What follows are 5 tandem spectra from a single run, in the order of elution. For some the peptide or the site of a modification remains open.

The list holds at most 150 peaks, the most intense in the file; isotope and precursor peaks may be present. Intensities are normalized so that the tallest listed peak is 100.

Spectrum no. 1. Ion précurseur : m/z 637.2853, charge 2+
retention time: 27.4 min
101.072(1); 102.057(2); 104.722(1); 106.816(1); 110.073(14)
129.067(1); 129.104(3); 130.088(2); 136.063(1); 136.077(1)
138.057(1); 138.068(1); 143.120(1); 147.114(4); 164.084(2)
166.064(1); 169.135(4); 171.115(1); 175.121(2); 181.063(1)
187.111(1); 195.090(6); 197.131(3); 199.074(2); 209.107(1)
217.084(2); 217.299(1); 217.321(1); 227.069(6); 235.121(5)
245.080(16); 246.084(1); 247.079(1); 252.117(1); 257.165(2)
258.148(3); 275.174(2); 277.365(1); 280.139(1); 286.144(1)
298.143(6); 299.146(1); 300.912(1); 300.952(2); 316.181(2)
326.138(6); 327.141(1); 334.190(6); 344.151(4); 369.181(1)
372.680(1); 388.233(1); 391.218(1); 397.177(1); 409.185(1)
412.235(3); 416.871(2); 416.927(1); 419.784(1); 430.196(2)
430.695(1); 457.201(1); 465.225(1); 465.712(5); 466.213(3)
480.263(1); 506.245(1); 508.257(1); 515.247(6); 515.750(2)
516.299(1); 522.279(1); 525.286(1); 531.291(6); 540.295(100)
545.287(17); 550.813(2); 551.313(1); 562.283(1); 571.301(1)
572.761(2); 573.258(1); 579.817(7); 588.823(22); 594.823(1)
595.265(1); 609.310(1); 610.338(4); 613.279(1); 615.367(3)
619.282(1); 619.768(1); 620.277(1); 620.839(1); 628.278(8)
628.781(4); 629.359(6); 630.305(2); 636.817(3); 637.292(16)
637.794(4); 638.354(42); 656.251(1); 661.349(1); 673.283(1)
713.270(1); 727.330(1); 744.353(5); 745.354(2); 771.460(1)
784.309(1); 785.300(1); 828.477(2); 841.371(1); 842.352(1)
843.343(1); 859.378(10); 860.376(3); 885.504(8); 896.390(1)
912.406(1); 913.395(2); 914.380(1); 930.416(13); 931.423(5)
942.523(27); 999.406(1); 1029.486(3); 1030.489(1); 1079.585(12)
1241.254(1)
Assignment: EDVADNW[Dioxidation]HQK
Assignment confidence: 90%
Explained peaks: 245.080 -> b2; 110.073 -> H immonium; 930.416 -> y7; 859.378 -> y6; 628.278 -> precursor-H2O(2+); 515.247 -> y8(2+); 326.138 -> b3-H2O; 227.069 -> b2-H2O; 931.423 -> y7 iso1; 744.353 -> y5; 465.712 -> y7(2+); 344.151 -> b3; 628.781 -> precursor-H2O(2+) iso1; 147.114 -> y1; 258.148 -> y2-NH3; 466.213 -> y7(2+) iso1; 860.376 -> y6 iso1; 129.104 -> y1-H2O; 1029.486 -> y8; 412.235 -> y3; 515.750 -> y8(2+) iso1; 217.084 -> a2; 913.395 -> y7-NH3; 275.174 -> y2; 630.305 -> y4; 430.196 -> y6(2+); 572.761 -> y9(2+); 745.354 -> y5 iso1; 102.057 -> a1; 257.165 -> y2-H2O; 130.088 -> y1-NH3; 842.352 -> y6-NH3; 397.177 -> b4-H2O; 912.406 -> y7-H2O; 286.144 -> internal-DVA; 101.072 -> Q immonium; 727.330 -> y5-NH3; 372.680 -> y5(2+); 1030.489 -> y8 iso1; 841.371 -> y6-H2O; 613.279 -> y4-NH3; 246.084 -> b2 iso1; 573.258 -> y9(2+) iso1; 430.695 -> y6(2+) iso1; 457.201 -> y7-NH3(2+); 506.245 -> y8-H2O(2+); 327.141 -> b3-H2O iso1

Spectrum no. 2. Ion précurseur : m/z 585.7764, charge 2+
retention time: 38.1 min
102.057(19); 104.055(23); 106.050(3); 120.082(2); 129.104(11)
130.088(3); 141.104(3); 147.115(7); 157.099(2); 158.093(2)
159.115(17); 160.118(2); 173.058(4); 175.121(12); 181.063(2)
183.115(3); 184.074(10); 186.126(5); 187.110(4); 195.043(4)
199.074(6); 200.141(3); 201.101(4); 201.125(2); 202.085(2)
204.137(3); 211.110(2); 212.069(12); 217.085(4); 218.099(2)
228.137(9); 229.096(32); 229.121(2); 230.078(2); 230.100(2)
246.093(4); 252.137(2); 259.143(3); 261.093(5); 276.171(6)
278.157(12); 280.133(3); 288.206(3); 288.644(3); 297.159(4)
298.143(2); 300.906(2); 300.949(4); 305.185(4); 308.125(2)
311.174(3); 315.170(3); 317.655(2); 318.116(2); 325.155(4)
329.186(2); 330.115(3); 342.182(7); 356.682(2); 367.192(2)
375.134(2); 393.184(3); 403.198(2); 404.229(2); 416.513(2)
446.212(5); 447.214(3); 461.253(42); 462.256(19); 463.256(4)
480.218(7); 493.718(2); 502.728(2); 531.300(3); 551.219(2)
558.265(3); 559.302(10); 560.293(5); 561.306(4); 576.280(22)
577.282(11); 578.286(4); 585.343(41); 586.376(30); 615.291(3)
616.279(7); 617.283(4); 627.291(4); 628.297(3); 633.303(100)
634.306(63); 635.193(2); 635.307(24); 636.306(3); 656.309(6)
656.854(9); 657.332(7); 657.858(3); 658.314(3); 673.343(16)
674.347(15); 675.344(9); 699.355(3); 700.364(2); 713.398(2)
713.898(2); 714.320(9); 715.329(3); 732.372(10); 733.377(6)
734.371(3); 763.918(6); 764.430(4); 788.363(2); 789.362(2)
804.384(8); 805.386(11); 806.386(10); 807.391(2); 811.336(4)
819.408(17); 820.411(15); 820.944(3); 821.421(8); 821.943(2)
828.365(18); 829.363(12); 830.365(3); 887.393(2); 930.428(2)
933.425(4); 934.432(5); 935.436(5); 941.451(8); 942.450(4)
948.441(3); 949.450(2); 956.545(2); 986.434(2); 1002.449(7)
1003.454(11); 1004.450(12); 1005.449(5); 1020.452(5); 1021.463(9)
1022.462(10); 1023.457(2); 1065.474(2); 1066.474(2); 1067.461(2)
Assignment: NNINSFSDMK isolated at M+1
Assignment confidence: 99%
Explained peaks: 229.096 -> b2; 104.055 -> M immonium; 828.365 -> y7; 212.069 -> b2-NH3; 278.157 -> y2; 829.363 -> y7 iso1; 129.104 -> y1-H2O; 714.320 -> y6; 941.451 -> y8; 147.115 -> y1; 480.218 -> y4; 342.182 -> b3; 627.291 -> y5; 811.336 -> y7-NH3; 325.155 -> b3-NH3; 297.159 -> internal-INS-H2O; 942.450 -> y8 iso1; 201.101 -> a2; 830.365 -> y7 iso2; 393.184 -> y3; 315.170 -> internal-INS; 130.088 -> y1-NH3; 628.297 -> y5 iso1; 715.329 -> y6 iso1; 230.100 -> b2 iso1; 120.082 -> F immonium

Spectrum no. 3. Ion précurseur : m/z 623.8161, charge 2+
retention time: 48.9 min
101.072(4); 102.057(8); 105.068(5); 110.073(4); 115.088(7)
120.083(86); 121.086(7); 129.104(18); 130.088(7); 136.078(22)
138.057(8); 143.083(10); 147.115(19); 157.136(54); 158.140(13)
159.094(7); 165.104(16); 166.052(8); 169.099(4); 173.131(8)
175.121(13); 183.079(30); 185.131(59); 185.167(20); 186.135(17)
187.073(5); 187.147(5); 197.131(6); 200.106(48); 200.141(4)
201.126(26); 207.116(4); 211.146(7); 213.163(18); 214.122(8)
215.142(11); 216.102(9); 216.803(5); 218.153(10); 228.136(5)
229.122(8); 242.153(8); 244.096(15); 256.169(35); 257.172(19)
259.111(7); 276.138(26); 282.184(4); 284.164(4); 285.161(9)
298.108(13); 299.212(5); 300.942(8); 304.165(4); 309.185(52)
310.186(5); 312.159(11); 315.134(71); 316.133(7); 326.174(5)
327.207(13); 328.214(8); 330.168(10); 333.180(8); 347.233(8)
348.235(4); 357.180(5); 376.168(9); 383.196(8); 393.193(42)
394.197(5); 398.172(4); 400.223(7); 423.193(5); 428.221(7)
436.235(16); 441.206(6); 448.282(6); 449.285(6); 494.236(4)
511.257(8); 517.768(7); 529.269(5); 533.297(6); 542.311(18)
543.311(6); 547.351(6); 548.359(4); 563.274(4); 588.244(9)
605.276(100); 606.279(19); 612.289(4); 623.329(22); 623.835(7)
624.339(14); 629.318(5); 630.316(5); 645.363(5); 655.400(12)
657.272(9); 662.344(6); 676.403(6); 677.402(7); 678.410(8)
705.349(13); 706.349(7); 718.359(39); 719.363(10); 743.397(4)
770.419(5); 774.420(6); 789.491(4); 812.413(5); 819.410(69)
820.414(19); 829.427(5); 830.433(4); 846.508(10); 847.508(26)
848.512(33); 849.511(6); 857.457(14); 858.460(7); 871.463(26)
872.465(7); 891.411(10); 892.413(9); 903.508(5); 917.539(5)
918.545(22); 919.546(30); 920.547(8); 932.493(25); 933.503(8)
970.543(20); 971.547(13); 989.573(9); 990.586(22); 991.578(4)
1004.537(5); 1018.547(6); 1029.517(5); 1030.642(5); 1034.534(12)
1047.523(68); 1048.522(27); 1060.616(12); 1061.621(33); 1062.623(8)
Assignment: AQDLTLPDW[Dioxidation]R
Assignment confidence: 90%
Explained peaks: 605.276 -> y4; 315.134 -> b3; 819.410 -> y6; 1047.523 -> y8; 200.106 -> b2; 393.193 -> y2; 718.359 -> y5; 183.079 -> b2-NH3; 1048.522 -> y8 iso1; 932.493 -> y7; 606.279 -> y4 iso1; 820.414 -> y6 iso1; 175.121 -> y1; 298.108 -> b3-NH3; 312.159 -> internal-DLT-H2O; 719.363 -> y5 iso1; 330.168 -> internal-DLT; 376.168 -> y2-NH3; 588.244 -> y4-NH3; 933.503 -> y7 iso1; 511.257 -> b5-H2O; 159.094 -> W immonium; 428.221 -> b4; 400.223 -> a4; 529.269 -> b5; 394.197 -> y2 iso1; 326.174 -> internal-LPD; 1029.517 -> y8-H2O; 357.180 -> internal-QDL; 101.072 -> Q immonium

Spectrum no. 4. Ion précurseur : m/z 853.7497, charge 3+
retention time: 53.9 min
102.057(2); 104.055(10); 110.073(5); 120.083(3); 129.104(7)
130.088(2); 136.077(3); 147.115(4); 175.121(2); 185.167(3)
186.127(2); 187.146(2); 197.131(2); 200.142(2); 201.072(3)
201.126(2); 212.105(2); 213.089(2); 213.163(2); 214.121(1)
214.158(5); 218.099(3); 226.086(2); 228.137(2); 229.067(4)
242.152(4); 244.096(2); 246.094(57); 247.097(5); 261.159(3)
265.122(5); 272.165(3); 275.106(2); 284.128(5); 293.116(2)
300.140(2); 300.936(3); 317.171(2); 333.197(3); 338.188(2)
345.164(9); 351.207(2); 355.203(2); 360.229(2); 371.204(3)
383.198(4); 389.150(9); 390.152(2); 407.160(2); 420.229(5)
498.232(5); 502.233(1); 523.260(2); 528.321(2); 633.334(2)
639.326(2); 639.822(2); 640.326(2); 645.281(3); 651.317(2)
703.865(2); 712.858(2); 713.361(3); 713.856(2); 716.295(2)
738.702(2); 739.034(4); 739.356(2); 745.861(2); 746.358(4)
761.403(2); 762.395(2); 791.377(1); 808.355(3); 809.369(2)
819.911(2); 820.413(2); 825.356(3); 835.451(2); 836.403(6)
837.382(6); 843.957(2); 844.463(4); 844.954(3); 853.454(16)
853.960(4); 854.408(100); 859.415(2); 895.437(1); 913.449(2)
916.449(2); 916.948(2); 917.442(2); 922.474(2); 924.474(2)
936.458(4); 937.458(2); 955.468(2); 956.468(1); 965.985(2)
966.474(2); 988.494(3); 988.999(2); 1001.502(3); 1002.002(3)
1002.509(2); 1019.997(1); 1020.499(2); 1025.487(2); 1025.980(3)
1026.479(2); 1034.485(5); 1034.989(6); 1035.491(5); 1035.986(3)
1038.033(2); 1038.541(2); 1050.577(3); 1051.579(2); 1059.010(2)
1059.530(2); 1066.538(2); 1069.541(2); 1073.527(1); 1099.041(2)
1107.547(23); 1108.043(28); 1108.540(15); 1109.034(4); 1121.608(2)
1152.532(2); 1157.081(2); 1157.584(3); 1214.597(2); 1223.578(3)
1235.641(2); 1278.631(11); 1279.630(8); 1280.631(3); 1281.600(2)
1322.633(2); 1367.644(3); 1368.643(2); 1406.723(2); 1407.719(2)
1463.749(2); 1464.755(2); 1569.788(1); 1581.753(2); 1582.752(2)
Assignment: EYNLEATGVTLSQEQYDFVSHK isolated at M+1
Assignment confidence: 55%
Alternatives: none of these 45%
Explained peaks: 1278.631 -> b12; 389.150 -> b3-H2O; 1279.630 -> b12 iso1; 129.104 -> y1-H2O; 110.073 -> H immonium; 265.122 -> a2; 147.115 -> y1; 1280.631 -> b12 iso2; 136.077 -> Y immonium; 120.083 -> F immonium; 371.204 -> y3; 1367.644 -> y11; 407.160 -> b3; 275.106 -> b2-H2O; 293.116 -> b2; 1152.532 -> y9; 1368.643 -> y11 iso1; 102.057 -> a1; 1582.752 -> y13 iso1; 1020.499 -> y18(2+) iso1; 1581.753 -> y13; 955.468 -> y17(2+); 130.088 -> y1-NH3; 390.152 -> b3-H2O iso1; 791.377 -> y13(2+); 502.233 -> b4-H2O; 1019.997 -> y18(2+); 895.437 -> y7

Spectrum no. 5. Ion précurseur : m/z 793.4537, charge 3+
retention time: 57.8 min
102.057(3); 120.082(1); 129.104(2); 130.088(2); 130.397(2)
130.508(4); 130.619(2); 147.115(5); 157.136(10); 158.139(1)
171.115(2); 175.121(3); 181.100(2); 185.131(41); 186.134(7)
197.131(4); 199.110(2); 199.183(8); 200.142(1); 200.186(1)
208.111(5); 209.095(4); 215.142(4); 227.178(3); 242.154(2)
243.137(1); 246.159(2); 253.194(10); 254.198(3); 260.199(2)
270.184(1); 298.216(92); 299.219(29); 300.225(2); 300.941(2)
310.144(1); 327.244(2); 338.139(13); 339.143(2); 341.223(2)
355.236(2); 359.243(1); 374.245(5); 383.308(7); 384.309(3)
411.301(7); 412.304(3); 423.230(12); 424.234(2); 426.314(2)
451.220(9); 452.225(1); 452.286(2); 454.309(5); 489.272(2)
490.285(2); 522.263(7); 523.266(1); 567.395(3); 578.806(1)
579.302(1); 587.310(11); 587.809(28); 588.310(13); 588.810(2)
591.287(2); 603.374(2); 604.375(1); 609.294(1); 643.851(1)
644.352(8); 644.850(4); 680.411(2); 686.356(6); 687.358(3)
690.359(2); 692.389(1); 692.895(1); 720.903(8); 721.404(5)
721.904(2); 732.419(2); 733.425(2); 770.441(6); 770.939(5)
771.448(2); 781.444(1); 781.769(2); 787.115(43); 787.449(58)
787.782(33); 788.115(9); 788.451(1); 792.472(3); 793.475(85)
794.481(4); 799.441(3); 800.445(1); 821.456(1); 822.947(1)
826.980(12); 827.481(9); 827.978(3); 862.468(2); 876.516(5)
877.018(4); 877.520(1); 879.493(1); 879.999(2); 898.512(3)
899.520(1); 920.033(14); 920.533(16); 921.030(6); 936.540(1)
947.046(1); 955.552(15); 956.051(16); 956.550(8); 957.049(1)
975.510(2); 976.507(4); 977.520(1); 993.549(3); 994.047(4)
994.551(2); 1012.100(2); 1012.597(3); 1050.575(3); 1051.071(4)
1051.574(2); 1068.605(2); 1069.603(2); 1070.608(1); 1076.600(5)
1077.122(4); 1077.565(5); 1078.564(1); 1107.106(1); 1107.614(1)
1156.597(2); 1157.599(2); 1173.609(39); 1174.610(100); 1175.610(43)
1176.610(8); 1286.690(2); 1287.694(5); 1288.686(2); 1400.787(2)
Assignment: QPEIASVLVGASRPEQLIDNIK isolated at M+1
Assignment confidence: 95%
Alternatives: Q[Deamidated]PEIASVLVGASRPEQLIDNIK 5%
Explained peaks, taking the likeliest candidate: 787.449 -> precursor-H2O(3+) iso1; 787.115 -> precursor-H2O(3+); 787.782 -> precursor-H2O(3+) iso2; 956.051 -> y18(2+) iso1; 920.533 -> y17(2+) iso1; 955.552 -> y18(2+); 920.033 -> y17(2+); 338.139 -> b3-NH3; 826.980 -> y15(2+); 788.115 -> precursor-H2O(3+) iso3; 451.220 -> b4-NH3; 827.481 -> y15(2+) iso1; 956.550 -> y18(2+) iso2; 720.903 -> y13(2+); 522.263 -> b5-NH3; 770.441 -> y14(2+); 921.030 -> y17(2+) iso2; 721.404 -> y13(2+) iso1; 147.115 -> y1; 876.516 -> y16(2+); 208.111 -> b2-H2O; 374.245 -> y3; 770.939 -> y14(2+) iso1; 877.018 -> y16(2+) iso1; 1051.071 -> b20-H2O(2+) iso1; 209.095 -> b2-NH3; 994.047 -> b19-H2O(2+) iso1; 102.057 -> E immonium; 1050.575 -> b20-H2O(2+); 993.549 -> b19-H2O(2+); 1012.597 -> y19(2+) iso1; 827.978 -> y15(2+) iso2; 1051.574 -> b20-H2O(2+) iso2; 489.272 -> y4; 721.904 -> y13(2+) iso2; 1069.603 -> y9; 355.236 -> internal-QLI; 339.143 -> b3-NH3 iso1; 994.551 -> b19-H2O(2+) iso2; 129.104 -> y1-H2O; 341.223 -> internal-LVGA; 260.199 -> y2; 1012.100 -> y19(2+); 130.088 -> y1-NH3; 879.999 -> b17-H2O(2+) iso1; 771.448 -> y14(2+) iso2; 523.266 -> b5-NH3 iso1; 609.294 -> b6-NH3; 879.493 -> b17-H2O(2+); 1107.106 -> b21-H2O(2+); 877.520 -> y16(2+) iso2; 1107.614 -> b21-H2O(2+) iso1; 452.225 -> b4-NH3 iso1; 270.184 -> internal-LVG; 692.389 -> y12(2+); 822.947 -> b16-H2O(2+); 957.049 -> y18(2+) iso3; 1070.608 -> y9 iso1; 947.046 -> y18-NH3(2+); 692.895 -> y12(2+) iso1; 821.456 -> b8-NH3

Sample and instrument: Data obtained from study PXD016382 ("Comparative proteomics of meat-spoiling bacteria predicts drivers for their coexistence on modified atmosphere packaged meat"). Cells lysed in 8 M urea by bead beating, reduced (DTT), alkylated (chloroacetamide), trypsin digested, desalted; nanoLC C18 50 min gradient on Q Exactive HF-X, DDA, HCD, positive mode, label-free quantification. Conditions of this sample: material: bacterial cells; medium: meat simulation medium; time: exponential growth phase. Digestion enzyme: trypsin. Acquisition details: instrument Q Exactive HF-X, fragmentation HCD.